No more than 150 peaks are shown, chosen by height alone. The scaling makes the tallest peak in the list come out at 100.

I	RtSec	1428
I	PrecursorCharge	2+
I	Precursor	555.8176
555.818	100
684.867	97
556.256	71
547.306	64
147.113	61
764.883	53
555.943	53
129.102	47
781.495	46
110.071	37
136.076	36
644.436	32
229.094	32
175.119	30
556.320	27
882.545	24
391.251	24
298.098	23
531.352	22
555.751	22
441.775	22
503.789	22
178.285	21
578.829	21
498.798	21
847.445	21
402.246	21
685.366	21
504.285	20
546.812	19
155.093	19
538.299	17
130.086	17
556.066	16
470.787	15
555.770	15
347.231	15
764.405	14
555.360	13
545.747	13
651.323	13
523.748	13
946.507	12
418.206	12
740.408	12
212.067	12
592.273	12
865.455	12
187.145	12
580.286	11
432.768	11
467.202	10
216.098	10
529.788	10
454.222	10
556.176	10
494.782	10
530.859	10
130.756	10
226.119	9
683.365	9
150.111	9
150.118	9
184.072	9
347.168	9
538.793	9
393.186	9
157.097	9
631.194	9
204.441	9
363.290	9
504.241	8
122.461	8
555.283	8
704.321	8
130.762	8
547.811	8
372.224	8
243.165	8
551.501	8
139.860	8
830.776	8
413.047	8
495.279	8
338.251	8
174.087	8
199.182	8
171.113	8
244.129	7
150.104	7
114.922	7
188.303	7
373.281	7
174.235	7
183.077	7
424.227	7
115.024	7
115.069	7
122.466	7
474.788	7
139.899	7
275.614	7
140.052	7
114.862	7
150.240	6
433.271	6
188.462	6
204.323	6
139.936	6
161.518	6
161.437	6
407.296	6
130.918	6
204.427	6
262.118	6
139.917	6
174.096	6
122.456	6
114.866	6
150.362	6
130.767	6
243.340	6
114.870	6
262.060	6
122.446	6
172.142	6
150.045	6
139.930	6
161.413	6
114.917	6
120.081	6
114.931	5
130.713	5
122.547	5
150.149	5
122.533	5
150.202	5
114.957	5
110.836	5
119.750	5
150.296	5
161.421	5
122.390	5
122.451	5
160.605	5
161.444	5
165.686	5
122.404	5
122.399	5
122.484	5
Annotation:
110.07 → immonium H
129.10 → y1-H2O
130.09 → y1-NH3
147.11 → y1
212.07 → b2-NH3
229.09 → b2
347.23 → y3
391.25 → y7^2
424.23 → b8-H2O^2
432.77 → y8-H2O^2
433.27 → y8-H2O^2 M+1
441.78 → y8^2
467.20 → b4
498.80 → y9^2
531.35 → y5
546.81 → prec-H2O^2
547.31 → prec-NH3^2
547.81 → prec-NH3^2 M+1
555.82 → prec^2
580.29 → b5
644.44 → y6
651.32 → b6
764.41 → b7
781.50 → y7
847.45 → b8-H2O
865.46 → b8
882.55 → y8
946.51 → b9-H2O
Interpretation: NNTHLALTVK
Confidence in the match: 99%
PTMs: none; Molecular formula: C48H83N15O15; Calculated mass: 1109.6193 Da; Precursor error: +1.2 ppm; Share of listed intensity explained: 34%; Taxon: Homo sapiens; Residues whose order the peaks leave open: none

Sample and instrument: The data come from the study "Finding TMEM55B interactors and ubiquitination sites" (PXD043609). The sample was prepared from Homo sapiens. Sample details: strain: U2OS; material: cells; genotype: overexpression of TMEM55B-GFP; extract: GFP immunoprecipitation, gel bands. The peptides come from proteins digested with trypsin. MS2 spectra: HCD, acquired on Orbitrap Fusion Lumos.